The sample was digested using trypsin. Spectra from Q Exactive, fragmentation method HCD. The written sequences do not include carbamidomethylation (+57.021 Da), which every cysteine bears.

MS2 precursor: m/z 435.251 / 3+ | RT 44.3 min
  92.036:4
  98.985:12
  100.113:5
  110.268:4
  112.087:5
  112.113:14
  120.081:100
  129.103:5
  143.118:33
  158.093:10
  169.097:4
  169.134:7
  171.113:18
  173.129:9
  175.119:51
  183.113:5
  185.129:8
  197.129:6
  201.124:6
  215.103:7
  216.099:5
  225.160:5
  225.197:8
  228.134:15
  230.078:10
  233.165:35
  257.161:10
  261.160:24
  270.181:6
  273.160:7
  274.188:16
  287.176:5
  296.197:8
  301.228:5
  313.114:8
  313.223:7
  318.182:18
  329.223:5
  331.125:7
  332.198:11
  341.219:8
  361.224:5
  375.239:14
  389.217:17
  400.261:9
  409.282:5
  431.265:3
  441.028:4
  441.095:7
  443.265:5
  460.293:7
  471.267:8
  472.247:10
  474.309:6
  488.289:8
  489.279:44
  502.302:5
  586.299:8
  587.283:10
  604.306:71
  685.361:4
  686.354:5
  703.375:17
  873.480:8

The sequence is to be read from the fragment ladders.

Neutral mass 1302.731 Da (precursor m/z 435.251, 3+).

y series, read from the C-terminus, starting from water plus a proton (19.018):
y1 175.119: +156.101 = R
y2 274.188: +99.069 = V
y3 375.239: +101.051 = T
y4 489.279: +114.040 = N
y5 604.306: +115.027 = D
y6 703.375: +99.069 = V
y8 873.480: +170.105 = a gap, perhaps A + V, or G + L/I
From the last y ion to the intact peptide (MH+): 430.26 = an unassigned stretch

b ladder from the N-terminus, baseline proton = 1.007:
b2 261.160: +260.153 = a gap, perhaps F + L/I
b3 332.198: +71.038 = A
b4 431.265: +99.067 = V
b5 488.289: +57.024 = G

From b 488.289, y 703.375 and the neutral mass: 113.08 = L/I

That gives <gap 260.153>AVGLVDNTVR; these steps do not settle the rest. L = Leu or Ile.

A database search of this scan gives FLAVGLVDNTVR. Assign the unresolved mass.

Gap 260.153 -> FL (260.152)
The peptide's calculated mass is 1302.730 Da.

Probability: 0.99
Peak labels: 175.119 y1, 274.188 y2, 375.239 y3, 489.279 y4, 604.306 y5, 703.375 y6, 873.480 y8, 261.160 b2, 332.198 b3, 431.265 b4, 488.289 b5, 158.093 y1-NH3, 257.161 y2-NH3, 471.267 y4-H2O, 472.247 y4-NH3, 586.299 y5-H2O, 587.283 y5-NH3, 685.361 y6-H2O, 686.354 y6-NH3, 233.165 a2, 460.293 a5, 143.118 internal AV-CO, 171.113 internal AV, 173.129 internal TV-CO, 183.113 internal TV-H2O, 185.129 internal LA, 201.124 internal TV, 215.103 internal VD, 216.099 internal NT, 228.134 internal AVG, 230.078 internal DN, 270.181 internal VGL, 313.114 internal DNT-H2O, 331.125 internal DNT, 341.219 internal LAVG, 112.087 immonium R-NH3, 120.081 immonium F